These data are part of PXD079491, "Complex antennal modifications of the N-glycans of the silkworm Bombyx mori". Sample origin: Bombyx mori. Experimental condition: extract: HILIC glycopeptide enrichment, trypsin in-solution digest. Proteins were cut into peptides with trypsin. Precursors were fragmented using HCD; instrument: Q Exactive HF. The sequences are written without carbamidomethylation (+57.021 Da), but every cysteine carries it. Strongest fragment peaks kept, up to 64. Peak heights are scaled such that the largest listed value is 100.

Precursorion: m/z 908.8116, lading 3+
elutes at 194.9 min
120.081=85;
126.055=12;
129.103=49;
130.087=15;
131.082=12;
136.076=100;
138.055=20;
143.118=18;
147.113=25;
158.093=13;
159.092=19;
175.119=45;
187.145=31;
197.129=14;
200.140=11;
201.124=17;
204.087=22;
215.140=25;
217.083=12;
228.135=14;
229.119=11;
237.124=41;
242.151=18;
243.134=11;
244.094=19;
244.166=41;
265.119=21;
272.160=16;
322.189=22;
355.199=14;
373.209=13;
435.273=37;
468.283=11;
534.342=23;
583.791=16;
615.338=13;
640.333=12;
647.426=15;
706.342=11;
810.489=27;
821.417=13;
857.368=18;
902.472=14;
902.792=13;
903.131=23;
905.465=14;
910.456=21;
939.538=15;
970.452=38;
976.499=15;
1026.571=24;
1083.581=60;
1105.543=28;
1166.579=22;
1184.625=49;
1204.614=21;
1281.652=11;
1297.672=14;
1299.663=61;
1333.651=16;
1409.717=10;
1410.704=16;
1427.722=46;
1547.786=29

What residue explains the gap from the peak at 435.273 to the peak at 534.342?
Here the gap is 99.069, a match for valine (V) with its residue mass of 99.068.

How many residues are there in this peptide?
The peptide is 23 residues long.

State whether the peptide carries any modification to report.
No.

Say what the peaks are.
ion	m/z
y1	175.119
y2	322.189
y3	435.273
y4	534.342
y5	647.426
y6	810.489
y7	939.538
y8	1026.571
y9	1083.581
y10	1184.625
y11	1299.663
y12	1427.722
b2	265.119
b7	857.368
b8	970.452
b11	1297.672
y1-17	158.093
y11-18	1281.652
y12-18	1409.717
y12-17	1410.704
b10-18	1166.579
b10-18^2+	583.791
b11-18^2+	640.333
a2	237.124
prec-18^3+	902.792
prec-17^3+	903.131
IT-28 internal	187.145
IT-18 internal	197.129
DI-28 internal	201.124
IT internal	215.140
DT internal	217.083
DI internal	229.119
IQ internal	242.151
QD internal	244.094
immonium F	120.081
immonium Y	136.076

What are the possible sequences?
TYADKYDIITIQDTGSEYLVLFR - high, 99%

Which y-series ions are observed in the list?
y1, y2, y3, y4, y5, y6, y7, y8, y9, y10, y11 and y12.

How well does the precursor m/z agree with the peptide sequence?
Against the calculated m/z of 908.7971, the error is +16.0 ppm.

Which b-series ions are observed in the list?
b2, b7, b8 and b11.